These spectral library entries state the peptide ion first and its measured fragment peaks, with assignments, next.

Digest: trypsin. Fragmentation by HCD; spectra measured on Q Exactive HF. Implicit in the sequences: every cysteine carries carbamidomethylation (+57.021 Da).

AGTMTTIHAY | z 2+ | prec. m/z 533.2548
110.07 62 <H immonium>, 110.67 11, 129.07 13 <b2>, 147.19 9, 182.08 12 <y1>,
183.15 16, 184.11 16, 199.11 17, 205.10 45 <TM-CO internal>, 209.10 22 <HA internal>,
212.10 48 <b3-H2O>, 213.09 38, 227.10 16, 230.11 80 <b3>, 233.09 14 <TM internal>,
251.15 13 <IH internal>, 253.12 22 <y2>, 267.14 58, 284.14 9, 302.10 56,
315.15 14, 361.20 94, 362.19 22, 390.18 98 <y3>, 398.19 16 <b8-H2O^2>,
444.20 17, 453.24 14, 460.22 13 <y8-H2O^2>, 476.21 69, 488.73 40 <y9-H2O^2>,
503.26 19 <y4>, 524.28 16, 527.22 13, 591.22 13, 604.31 40 <y5>,
659.35 49, 661.32 13, 705.36 100 <y6>, 723.35 62, 725.31 16,
804.42 15, 836.40 53 <y7>, 853.32 12, 854.36 18
Chance of being right: 99%

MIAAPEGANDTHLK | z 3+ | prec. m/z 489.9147
101.07 5, 102.06 5 <E immonium>, 104.05 18 <M immonium>, 110.07 8 <H immonium>, 112.51 3,
115.09 6, 120.08 8, 126.61 4, 129.10 35 <y1-H2O>, 130.09 13 <y1-NH3>,
136.08 23, 147.11 21 <y1>, 149.67 4, 155.74 4, 171.15 7,
172.12 26, 175.12 15, 176.23 3, 185.13 9 <IA internal>, 185.17 16,
185.40 4, 199.11 20 <PE-CO internal>, 199.14 5, 199.18 6, 210.03 7,
210.18 4, 213.16 8, 217.14 100 <a2>, 227.10 18 <PE internal>, 244.17 21,
245.13 19 <b2>, 261.20 4, 302.10 33, 303.18 4, 314.79 4,
316.17 17 <b3>, 385.25 5, 416.26 6, 461.23 17, 471.25 7,
471.33 19, 471.57 15, 498.30 5 <y4>, 523.26 4, 541.27 78 <y10^2>,
613.33 6 <y5>, 620.83 5, 647.24 4, 687.58 5, 689.38 17,
727.38 5 <y6>, 751.36 6, 760.34 5, 779.41 9, 788.45 6,
855.43 21 <y8>, 907.48 6, 1081.53 8 <y10>
Chance of being right: 99%

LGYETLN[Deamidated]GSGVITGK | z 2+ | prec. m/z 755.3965
120.08 7, 129.10 5 <y1-H2O>, 130.07 5, 136.08 82 <Y immonium>, 147.11 16 <y1>,
164.84 4, 175.09 10, 175.12 20, 186.12 5 <y2-H2O>, 187.14 4 <TL-CO internal>,
193.10 7 <GY-CO internal>, 204.14 22 <y2>, 215.14 20 <TL internal>, 221.09 6 <GY internal>, 226.12 10,
230.08 26, 243.13 13, 256.17 6, 272.17 7, 280.17 5,
289.16 9, 293.11 23 <YE internal>, 302.07 20, 302.11 9, 305.18 44 <y3>,
315.16 5, 327.24 5, 334.18 20 <b3>, 341.15 9, 343.16 18,
350.13 9 <GYE internal>, 394.16 7 <YET internal>, 418.26 25 <y4>, 433.17 17, 435.23 5 <a4>,
457.68 5, 463.22 16 <b4>, 519.25 6, 520.26 6, 523.28 52,
546.25 9 <b5-H2O>, 564.26 8 <b5>, 574.35 8 <y6>, 594.31 25, 617.32 10,
654.24 17, 659.34 16 <b6-H2O>, 707.39 9, 718.41 19 <y8>, 737.37 6,
746.38 7 <p-H2O^2>, 747.37 6, 833.44 100 <y9>, 911.45 26, 921.06 5,
946.52 34 <y10>, 947.51 5, 969.50 5, 1024.53 9, 1027.55 6,
1047.56 39 <y11>, 1055.52 10, 1168.60 9, 1176.61 10 <y12>
Chance of being right: 99%

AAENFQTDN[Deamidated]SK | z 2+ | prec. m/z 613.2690
102.06 4 <E immonium>, 115.09 21 <a2>, 120.08 4 <F immonium>, 126.06 5, 129.10 100 <y1-H2O>,
130.09 5 <y1-NH3>, 136.08 3, 138.06 16, 143.08 26 <b2>, 147.11 6 <y1>,
168.07 4, 186.08 4, 200.14 40, 201.09 3, 234.14 25 <y2>,
268.13 3, 278.16 4, 286.14 4, 302.11 24, 311.17 4,
329.18 26, 335.58 3, 349.17 7 <y3>, 385.21 11, 428.25 4,
464.20 5 <y4>, 512.24 3, 565.25 13 <y5>, 583.26 7, 693.30 7 <y6>,
698.29 14, 733.36 6, 797.35 19, 832.43 5, 840.37 16 <y7>,
896.42 20, 954.41 21 <y8>, 961.46 15, 1025.47 28
Chance of being right: 99%